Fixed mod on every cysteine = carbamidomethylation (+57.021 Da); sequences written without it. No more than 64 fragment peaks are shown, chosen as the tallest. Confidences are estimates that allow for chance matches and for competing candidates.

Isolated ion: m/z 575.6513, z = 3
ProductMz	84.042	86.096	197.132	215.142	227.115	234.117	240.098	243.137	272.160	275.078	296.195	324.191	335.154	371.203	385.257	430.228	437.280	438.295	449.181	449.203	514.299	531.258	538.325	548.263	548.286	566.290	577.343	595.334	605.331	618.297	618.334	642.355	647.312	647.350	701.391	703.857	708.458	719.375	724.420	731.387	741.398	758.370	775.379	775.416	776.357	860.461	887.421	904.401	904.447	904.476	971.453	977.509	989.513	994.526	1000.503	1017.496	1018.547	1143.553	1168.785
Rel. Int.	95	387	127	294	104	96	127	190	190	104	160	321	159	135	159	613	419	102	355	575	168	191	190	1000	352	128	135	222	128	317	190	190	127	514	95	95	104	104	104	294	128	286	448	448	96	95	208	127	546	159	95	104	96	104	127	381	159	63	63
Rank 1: (-17.03)-QIVLTGILEQVVNCR (very high)
Modifications: cyclisation to pyroglutamate on the N-terminus
Calculated monoisotopic mass: 1723.9291 Da
Mass error: +1.7 ppm
Bonds covered: 9 of 14
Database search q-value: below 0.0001
Protein: Vacuolar protein sorting-associated protein 35 (VPS35, Q96QK1)
Location: 240-254
Species: Homo sapiens
Measured neutral mass: 1723.932 Da
Peak annotations:
  86.10 imm(L/I)
  197.13 a2
  272.16 int. LTG
  296.20 a3
  324.19 b3
  335.15 y2
  437.28 b4
  538.33 b5
  548.26 y4
  577.34 b6-H2O
  595.33 b6
  701.39 y12^2
  758.37 y6-NH3
  775.38 y6
  887.42 y7-NH3
  904.45 y7
  1000.50 y8-NH3
  1017.50 y8

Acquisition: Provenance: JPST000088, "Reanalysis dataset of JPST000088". Organism of origin: Homo sapiens. Digestion protease: trypsin. MS used: TripleTOF 5600.